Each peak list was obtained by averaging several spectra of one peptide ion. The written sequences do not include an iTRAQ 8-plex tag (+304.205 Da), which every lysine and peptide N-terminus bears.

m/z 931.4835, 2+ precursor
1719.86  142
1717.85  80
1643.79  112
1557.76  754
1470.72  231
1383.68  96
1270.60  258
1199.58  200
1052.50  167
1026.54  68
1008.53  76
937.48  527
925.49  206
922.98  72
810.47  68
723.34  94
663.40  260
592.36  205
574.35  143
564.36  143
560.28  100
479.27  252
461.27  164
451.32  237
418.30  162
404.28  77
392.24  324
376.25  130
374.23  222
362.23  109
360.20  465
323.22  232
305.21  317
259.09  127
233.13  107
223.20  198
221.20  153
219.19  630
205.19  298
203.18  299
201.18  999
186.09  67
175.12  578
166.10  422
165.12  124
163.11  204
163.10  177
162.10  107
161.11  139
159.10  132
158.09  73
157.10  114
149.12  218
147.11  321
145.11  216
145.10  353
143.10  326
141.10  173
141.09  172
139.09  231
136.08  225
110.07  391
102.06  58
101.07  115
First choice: SSLAFDTLYAEGQR
P(correct): 99%
Share of listed intensity explained: 38%; Residues whose order the peaks leave open: A10-E11, G12-Q13
Interpreted peaks:
101.07  imm(Q)
102.06  imm(E)
136.08  imm(Y)
158.09  y1-NH3
175.12  y1
305.21  tag ion
360.20  y3
392.24  b1
461.27  b2-H2O
479.27  b2
560.28  y5
564.36  a3
574.35  b3-H2O
592.36  b3
663.40  b4
723.34  y6
810.47  b5
922.98  parent-NH3^2
925.49  b6
937.48  y8
1008.53  b7-H2O
1026.54  b7
1052.50  y9
1199.58  y10
1270.60  y11
1383.68  y12
1470.72  y13

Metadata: The analysed material came from Escherichia coli. The fragments were produced by HCD.